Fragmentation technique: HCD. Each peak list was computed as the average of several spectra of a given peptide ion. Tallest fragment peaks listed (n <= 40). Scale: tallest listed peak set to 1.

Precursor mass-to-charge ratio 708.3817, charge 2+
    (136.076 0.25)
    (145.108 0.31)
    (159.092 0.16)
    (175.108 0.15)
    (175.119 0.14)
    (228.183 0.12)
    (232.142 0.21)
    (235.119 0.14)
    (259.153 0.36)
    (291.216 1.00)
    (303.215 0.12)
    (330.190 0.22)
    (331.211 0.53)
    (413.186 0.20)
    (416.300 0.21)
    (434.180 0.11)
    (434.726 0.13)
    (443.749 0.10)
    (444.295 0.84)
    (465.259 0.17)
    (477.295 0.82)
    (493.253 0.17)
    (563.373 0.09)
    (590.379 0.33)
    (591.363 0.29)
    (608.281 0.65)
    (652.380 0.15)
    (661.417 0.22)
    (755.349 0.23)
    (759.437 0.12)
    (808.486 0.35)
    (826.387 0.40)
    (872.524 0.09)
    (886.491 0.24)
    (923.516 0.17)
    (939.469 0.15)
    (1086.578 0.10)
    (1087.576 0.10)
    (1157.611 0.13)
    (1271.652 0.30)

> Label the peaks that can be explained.
y1 291.216
y2 477.295
y3 590.379
y4 661.417
y4 2+ 331.211
y5 808.486
y6 923.516
y7 1086.578
y8 1157.611
b1 259.153
b2 330.190
b3 493.253
b4 608.281
b5 755.349
b6 826.387
b7 939.469
a3 465.259
immonium Y 136.076
immonium W 159.092
intact tag 145.108
y7 iso1 1087.576

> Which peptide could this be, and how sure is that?
(+144.10)-NAYDFALWK(+144.10)
How sure: 99%

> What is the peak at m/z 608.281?
Ion b4 is the peak at m/z 608.281: the first 4 residues (NAYD), charge 1+.

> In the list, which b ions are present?
b1, b2, b3, b4, b5, b6 and b7.

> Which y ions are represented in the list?
y1, y2, y3, y4, y5, y6, y7 and y8.